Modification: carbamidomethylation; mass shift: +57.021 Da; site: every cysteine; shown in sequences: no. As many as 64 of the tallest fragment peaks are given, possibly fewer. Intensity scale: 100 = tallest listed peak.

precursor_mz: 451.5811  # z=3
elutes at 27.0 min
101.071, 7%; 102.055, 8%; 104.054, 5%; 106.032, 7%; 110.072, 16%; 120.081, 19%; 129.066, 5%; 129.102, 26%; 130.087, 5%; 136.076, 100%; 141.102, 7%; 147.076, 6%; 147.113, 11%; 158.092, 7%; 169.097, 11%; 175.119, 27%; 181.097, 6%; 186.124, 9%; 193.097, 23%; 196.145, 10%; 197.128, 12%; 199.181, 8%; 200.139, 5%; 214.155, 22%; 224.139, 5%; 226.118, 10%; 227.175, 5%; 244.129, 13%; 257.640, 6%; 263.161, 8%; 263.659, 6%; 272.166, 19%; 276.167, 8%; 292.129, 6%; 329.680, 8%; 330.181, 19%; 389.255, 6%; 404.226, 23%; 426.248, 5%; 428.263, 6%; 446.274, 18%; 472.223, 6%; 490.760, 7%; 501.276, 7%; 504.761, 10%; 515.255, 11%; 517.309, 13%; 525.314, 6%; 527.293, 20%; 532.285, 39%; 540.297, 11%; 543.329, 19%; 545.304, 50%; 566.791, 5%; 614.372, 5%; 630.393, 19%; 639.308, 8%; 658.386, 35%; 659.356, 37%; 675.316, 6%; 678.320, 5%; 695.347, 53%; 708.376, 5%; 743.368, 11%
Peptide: RISSTIYQQTR (firm)
Precursor error: +0.5 ppm
Matched intensity: 47%
Bond coverage: 6 of 10
Protein: Histone H4 (GL50803_00135002, A8BUJ9)
Residues: 42-52
Precursor neutral mass: 1351.721 Da
Peak assignments: 175.119 (y1+) | 276.167 (y2+) | 404.226 (y3+) | 532.285 (y4+) | 695.347 (y5+) | 545.304 (b5+) | 658.386 (b6+) | 158.092 (y1-NH3+) | 515.255 (y4-NH3+) | 257.640 (y4-H2O++) | 678.320 (y5-NH3+) | 426.248 (b4-H2O+) | 527.293 (b5-H2O+) | 517.309 (a5+) | 630.393 (a6+) | 292.129 (int YQ) | 101.071 (imm(Q)) | 136.076 (imm(Y))

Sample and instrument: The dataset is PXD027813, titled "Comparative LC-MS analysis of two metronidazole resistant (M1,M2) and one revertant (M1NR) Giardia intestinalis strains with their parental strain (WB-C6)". The material is from Giardia lamblia ATCC 50803. Sample conditions: material: trophozoite cells; medium: TYI-S-33; strain: WB-C6; genotype: parental, metronidazole sensitive. Enzyme used for proteolysis: trypsin. Run on Q Exactive Plus, fragmented with HCD.